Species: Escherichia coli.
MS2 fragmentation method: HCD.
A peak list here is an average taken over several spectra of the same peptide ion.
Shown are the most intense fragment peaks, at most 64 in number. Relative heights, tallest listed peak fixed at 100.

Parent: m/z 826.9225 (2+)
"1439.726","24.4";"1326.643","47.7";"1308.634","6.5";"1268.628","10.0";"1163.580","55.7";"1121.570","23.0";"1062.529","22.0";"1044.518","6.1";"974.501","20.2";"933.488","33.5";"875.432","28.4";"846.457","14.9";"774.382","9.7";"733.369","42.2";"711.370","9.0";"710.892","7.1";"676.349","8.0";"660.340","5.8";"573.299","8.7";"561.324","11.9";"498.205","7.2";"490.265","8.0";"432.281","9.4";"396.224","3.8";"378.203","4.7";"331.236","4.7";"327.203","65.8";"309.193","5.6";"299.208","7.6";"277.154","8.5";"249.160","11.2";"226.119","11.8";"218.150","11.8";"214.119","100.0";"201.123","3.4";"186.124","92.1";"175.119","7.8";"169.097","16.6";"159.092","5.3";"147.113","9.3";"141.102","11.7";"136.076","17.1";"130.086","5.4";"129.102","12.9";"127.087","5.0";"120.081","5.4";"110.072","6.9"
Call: NVLYTESIGDETIAK (near certain)
Mods: none; Calculated mass: 1651.8305 Da; Bonds covered: 13 of 14
Annotation: y(1)-H2O 129.102; y(1)-NH3 130.086; immonium Y 136.076; y(1) 147.113; a(2) 186.124; y(2)-NH3 201.123; b(2) 214.119; y(2) 218.150; internal-LY-CO 249.160; internal-LY 277.154; a(3) 299.208; b(3)-H2O 309.193; b(3) 327.203; y(3) 331.236; internal-LYT 378.203; y(4) 432.281; b(4) 490.265; y(5) 561.324; b(5)-H2O 573.299; y(6) 676.349; y(7) 733.369; y(8) 846.457; y(9) 933.488; y(10)-H2O 1044.518; y(10) 1062.529; y(11) 1163.580; y(12)-H2O 1308.634; y(12) 1326.643; y(13) 1439.726